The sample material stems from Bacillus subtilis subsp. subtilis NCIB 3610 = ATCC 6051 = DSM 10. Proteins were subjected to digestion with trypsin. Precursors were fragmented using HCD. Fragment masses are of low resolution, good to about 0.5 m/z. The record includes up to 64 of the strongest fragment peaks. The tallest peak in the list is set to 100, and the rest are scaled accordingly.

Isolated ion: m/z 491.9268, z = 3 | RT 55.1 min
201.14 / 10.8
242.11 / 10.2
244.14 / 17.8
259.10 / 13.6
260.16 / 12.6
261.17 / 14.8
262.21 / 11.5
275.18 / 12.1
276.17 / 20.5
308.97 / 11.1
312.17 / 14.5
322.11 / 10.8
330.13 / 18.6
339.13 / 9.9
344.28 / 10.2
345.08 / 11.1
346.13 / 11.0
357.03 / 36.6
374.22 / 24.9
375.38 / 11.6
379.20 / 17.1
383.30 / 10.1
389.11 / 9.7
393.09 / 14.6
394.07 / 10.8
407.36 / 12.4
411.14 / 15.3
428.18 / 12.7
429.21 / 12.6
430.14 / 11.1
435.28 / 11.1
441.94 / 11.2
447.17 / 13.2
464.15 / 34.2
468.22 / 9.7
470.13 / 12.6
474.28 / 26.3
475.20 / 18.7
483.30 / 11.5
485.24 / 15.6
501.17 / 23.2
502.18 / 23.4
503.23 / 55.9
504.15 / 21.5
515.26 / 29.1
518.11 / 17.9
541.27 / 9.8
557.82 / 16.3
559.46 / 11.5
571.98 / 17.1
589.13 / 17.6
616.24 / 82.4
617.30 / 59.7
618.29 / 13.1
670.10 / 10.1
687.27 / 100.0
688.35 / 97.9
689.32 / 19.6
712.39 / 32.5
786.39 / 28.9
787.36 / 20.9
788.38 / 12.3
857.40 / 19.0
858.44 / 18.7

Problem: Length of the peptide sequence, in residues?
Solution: Peptide length = 13 residues.

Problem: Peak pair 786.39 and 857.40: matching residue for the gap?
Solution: The match is alanine (A): gap 71.01, residue mass 71.04.

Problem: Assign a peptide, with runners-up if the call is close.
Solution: M(ox)NELLAGLQNVQK, 85%

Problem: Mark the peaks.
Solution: y2 at 275.18; y3 at 374.22; y5 at 616.24; y6-NH3 at 712.39; y7 at 786.39; y8 at 857.40